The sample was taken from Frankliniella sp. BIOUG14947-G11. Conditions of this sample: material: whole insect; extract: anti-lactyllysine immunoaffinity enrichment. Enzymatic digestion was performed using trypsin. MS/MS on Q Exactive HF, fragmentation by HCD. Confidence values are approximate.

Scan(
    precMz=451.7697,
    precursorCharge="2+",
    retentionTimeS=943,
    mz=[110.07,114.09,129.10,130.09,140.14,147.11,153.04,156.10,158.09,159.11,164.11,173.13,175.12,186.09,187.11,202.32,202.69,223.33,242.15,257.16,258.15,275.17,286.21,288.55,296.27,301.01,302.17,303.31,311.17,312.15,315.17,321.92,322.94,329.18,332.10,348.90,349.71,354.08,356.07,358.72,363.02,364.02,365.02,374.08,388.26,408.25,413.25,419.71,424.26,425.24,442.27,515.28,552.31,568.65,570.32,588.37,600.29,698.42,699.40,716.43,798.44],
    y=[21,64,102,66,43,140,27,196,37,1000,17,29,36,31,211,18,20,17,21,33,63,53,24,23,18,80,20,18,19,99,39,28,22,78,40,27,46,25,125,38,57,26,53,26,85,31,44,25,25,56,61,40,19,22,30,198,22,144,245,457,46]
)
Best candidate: SVQK[Lactyl]LQK [probable, 90%]
Calculated mass: 901.5233 Da; Precursor mass error: +1.7 ppm; Bond coverage: 6 of 6; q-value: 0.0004
Marked peaks:
- y1-H2O, 129.10
- y1-NH3, 130.09
- y1, 147.11
- a2, 159.11
- b2, 187.11
- internal LQ, 242.15
- y2-H2O, 257.16
- b4 2+, 258.15
- y2, 275.17
- b3, 315.17
- internal QK[Lactyl], 329.18
- y5 2+, 358.72
- y3, 388.26
- y6 2+, 408.25
- internal QK[Lactyl]L, 442.27
- b4, 515.28
- internal QK[Lactyl]LQ, 570.32
- y4, 588.37
- y5-NH3, 699.40
- y5, 716.43